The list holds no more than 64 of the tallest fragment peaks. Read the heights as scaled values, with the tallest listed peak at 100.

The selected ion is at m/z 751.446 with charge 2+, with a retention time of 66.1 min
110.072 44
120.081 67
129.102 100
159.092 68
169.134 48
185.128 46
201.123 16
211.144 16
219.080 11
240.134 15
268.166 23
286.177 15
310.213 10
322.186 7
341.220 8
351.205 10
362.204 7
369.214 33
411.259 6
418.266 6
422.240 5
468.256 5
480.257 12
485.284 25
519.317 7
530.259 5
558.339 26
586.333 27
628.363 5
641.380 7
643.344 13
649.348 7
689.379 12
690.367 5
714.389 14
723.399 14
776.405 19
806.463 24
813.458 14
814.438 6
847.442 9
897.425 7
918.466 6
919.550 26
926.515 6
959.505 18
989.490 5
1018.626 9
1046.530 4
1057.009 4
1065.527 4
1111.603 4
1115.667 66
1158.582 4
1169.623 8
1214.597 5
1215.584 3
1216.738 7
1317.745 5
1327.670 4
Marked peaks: y1-H2O (129.102), y11 (1115.667), b2 (185.128), b4-H2O (369.214), y11++ (558.339), y9 (919.550), y8 (806.463), b3-H2O (268.166), y2-NH3 (201.123), b3 (286.177), internal-PVI (310.213), y10 (1018.626), y5 (519.317), y4 (418.266), internal-TPVI (411.259)
Candidate: IATTPVITSVTSLAK
ID confidence: confident, 99%
From protein: Zinc finger, MYM-type 6 (Zmym6, Q8BS54) | Residues: 550-564 | Order not shown by the fragments: I1-A2, T8-V10, S12-K15

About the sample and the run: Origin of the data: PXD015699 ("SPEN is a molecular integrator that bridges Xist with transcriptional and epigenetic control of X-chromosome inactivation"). Derived from Mus musculus. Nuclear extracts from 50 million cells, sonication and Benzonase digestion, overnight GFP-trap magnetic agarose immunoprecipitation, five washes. Conditions of this sample: material: nuclear extract; extract: GFP-trap immunoprecipitate. Proteins were digested with trypsin. Instrument used: Q Exactive HF-X. Fragmentation used: HCD.